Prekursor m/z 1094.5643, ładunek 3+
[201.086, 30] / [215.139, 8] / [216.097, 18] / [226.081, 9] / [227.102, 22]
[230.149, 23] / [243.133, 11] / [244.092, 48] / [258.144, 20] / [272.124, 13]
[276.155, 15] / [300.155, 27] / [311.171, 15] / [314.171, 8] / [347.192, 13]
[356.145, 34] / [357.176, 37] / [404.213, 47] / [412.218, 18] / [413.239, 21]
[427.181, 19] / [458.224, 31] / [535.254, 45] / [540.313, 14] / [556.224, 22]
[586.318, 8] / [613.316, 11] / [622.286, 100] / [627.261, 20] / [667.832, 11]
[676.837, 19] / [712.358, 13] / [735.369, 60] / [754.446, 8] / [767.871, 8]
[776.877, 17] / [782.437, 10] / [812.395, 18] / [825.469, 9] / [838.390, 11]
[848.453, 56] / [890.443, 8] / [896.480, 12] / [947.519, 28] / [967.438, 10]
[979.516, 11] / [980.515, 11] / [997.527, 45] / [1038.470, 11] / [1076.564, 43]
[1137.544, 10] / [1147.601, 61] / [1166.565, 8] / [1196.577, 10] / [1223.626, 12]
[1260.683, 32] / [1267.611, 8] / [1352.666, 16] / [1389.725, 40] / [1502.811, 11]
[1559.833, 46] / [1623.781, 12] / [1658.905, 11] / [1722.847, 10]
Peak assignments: 276.155 (y2) | 347.192 (y3) | 404.213 (y4) | 535.254 (y5) | 622.286 (y6) | 735.369 (y7) | 848.453 (y8) | 947.519 (y9) | 1076.564 (y10) | 1147.601 (y11) | 1260.683 (y12) | 1389.725 (y13) | 1502.811 (y14) | 1559.833 (y15) | 1658.905 (y16) | 244.092 (b2) | 357.176 (b3) | 458.224 (b4) | 586.318 (b5) | 782.437 (b7) | 896.480 (b8) | 997.527 (b9) | 1223.626 (b11) | 1352.666 (b12) | 676.837 (b12^2+) | 712.358 (b13^2+) | 776.877 (b14^2+) | 1623.781 (b15) | 812.395 (b15^2+) | 1722.847 (b16) | 890.443 (b17^2+) | 258.144 (y2-H2O) | 226.081 (b2-H2O) | 979.516 (b9-H2O) | 667.832 (b12-H2O^2+) | 767.871 (b14-H2O^2+) | 216.097 (a2) | 754.446 (a7) | 201.086 (EA internal) | 215.139 (LT internal) | 227.102 (PE internal) | 230.149 (TK internal) | 243.133 (EL internal) | 272.124 (AEA internal) | 300.155 (EAV internal) | 311.171 (PVN internal) | 314.171 (ELA internal) | 356.145 (PEE internal) | 412.218 (PVNT internal) | 413.239 (GIEL internal) | 427.181 (PEEA internal) | 556.224 (PEEAE internal) | 627.261 (PEEAEA internal) | 980.515 (b9-H2O iso1)
Top candidate: NELTKPVNTPEEAEAVGIELAEVLLSMGAEK
Conf.: 0.99
Mods: none
Molecular formula: C142H237N35O51S
Error: -1.1 ppm
Backbone bonds with an ion: 26 of 30
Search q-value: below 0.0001
Protein's organism: Chlorobaculum tepidum
Precursor neutral mass: 3280.671 Da

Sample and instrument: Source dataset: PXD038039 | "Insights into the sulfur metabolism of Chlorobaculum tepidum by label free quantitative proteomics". Species of origin: Chlorobaculum tepidum TLS. Proteolytic enzyme: trypsin. Ion dissociation was performed by HCD.